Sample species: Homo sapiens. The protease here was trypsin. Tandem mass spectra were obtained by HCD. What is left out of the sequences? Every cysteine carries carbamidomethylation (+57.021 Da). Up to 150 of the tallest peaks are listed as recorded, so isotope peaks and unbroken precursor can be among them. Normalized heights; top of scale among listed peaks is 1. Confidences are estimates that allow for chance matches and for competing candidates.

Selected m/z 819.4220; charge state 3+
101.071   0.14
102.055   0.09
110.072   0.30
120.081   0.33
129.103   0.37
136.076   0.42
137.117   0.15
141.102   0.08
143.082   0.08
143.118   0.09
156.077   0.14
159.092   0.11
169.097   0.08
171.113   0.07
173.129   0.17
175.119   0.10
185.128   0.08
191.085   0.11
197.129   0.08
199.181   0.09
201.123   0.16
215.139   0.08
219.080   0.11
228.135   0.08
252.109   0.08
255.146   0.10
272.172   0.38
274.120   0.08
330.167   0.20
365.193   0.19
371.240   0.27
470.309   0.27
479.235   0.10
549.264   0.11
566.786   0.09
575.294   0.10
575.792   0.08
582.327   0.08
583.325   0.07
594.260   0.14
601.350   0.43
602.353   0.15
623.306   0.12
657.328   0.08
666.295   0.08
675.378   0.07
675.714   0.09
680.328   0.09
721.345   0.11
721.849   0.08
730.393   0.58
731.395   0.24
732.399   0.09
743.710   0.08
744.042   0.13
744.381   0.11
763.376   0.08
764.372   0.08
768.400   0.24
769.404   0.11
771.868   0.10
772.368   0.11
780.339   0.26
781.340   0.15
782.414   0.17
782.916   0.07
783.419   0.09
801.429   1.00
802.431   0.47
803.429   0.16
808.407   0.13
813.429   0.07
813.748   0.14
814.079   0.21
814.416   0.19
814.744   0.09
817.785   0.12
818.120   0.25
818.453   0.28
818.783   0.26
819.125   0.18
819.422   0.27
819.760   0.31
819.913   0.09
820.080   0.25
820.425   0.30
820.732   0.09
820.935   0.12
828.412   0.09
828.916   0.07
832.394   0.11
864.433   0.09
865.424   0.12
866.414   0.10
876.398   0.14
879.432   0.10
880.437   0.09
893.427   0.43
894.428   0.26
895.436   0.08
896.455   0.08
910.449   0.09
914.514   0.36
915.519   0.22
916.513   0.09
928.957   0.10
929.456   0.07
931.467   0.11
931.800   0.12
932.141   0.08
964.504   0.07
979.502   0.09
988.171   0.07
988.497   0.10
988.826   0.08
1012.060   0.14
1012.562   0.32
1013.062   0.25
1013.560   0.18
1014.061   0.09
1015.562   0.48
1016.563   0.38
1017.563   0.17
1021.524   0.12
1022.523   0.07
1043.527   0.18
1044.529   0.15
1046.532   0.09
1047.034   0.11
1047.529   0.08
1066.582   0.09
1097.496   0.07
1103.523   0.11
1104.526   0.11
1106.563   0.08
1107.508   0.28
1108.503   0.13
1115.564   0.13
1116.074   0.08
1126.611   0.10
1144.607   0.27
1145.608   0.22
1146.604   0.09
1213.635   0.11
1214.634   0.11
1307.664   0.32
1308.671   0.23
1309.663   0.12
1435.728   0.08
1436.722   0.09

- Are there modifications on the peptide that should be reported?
  No.

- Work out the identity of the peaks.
  Q immonium 101.071; E immonium 102.055; H immonium 110.072; Y immonium 136.076; W immonium 159.092; y(1) 175.119; internal LA 185.128; internal VP 197.129; internal TL 215.139; b(2) 228.135; internal NH 252.109; y(2)-NH3 255.146; y(2) 272.172; b(3) 365.193; y(3) 371.240; y(4) 470.309; b(4) 479.235; internal KQYE 549.264; b(9)-NH3++ 566.786; b(9)++ 575.294; b(9)++ isotope 575.792; b(5) 594.260; y(5) 601.350; y(5) isotope 602.353; b(11)++ 721.345; b(11)++ isotope 721.849; y(6) 730.393; y(6) isotope 731.395; y(6) 2nd isotope 732.399; y(18)+++ 743.710; y(18)+++ isotope 744.042; y(18)+++ 2nd isotope 744.381; b(12)++ 771.868; b(12)++ isotope 772.368; b(6) 780.339; b(6) isotope 781.340; y(13)++ 782.414; y(13)++ isotope 782.916; y(13)++ 2nd isotope 783.419; y(7) 801.429; y(7) isotope 802.431; y(7) 2nd isotope 803.429; prec-NH3+++ 813.748; prec-NH3+++ isotope 814.079; prec-NH3+++ 2nd isotope 814.416; prec-NH3+++ 3rd isotope 814.744; prec+++ 819.422; prec+++ isotope 819.760; b(13)++ 828.412; b(13)++ isotope 828.916; b(7)-NH3 876.398; b(7) 893.427; b(7) isotope 894.428; b(7) 2nd isotope 895.436; y(8) 914.514; y(8) isotope 915.519; y(9) 1015.562; y(9) isotope 1016.563; y(9) 2nd isotope 1017.563; b(8) 1021.524; b(8) isotope 1022.523; y(17)++ 1046.532; y(17)++ isotope 1047.034; y(17)++ 2nd isotope 1047.529; y(10) 1144.607; y(10) isotope 1145.608; y(10) 2nd isotope 1146.604; y(11) 1307.664; y(11) isotope 1308.671; y(11) 2nd isotope 1309.663; y(12) 1435.728; y(12) isotope 1436.722

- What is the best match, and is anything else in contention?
  LNHNDWIKQYETLAEMVVPR, 0.99